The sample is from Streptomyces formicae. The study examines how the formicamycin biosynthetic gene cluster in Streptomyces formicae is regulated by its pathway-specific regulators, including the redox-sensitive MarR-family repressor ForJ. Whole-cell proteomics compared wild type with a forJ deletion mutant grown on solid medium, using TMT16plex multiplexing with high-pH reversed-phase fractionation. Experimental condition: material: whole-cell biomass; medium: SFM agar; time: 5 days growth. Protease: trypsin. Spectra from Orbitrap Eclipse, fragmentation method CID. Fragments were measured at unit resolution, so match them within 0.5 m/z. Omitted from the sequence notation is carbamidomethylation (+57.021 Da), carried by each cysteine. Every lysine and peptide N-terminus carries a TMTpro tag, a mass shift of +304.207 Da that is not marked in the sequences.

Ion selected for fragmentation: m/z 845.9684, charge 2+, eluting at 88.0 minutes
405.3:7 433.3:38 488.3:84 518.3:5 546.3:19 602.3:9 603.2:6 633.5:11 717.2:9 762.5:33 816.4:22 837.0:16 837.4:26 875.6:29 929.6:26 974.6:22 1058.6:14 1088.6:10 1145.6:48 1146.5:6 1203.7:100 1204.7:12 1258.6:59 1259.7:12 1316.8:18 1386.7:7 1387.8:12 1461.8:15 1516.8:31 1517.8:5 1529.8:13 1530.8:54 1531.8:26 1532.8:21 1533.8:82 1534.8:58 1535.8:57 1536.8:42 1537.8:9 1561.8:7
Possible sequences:
* QLSEIVNDLAER	near certain
Modifications: only the fixed ones
Chemical formula: C66[13C]7H124N18[15N]2O25
Calculated mass: 1689.9222 Da
Precursor error: +0.0 ppm
Bond coverage: 11 of 11
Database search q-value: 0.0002
Neutral mass: 1689.922 Da
Fragment assignments: y4 at 488.3; y6 at 717.2; y7 at 816.4; y8 at 929.6; y9 at 1058.6; y10 at 1145.6; y11 at 1258.6; b1 at 433.3; b2 at 546.3; b3 at 633.5; b4 at 762.5; b5 at 875.6; b6 at 974.6; b7 at 1088.6; b8 at 1203.7; b9 at 1316.8; b10 at 1387.8; b11 at 1516.8; a1 at 405.3; a2 at 518.3; precursor-H2O++ at 837.0; y10 13C at 1146.5; b8 13C at 1204.7; y11 13C at 1259.7; b11 13C at 1517.8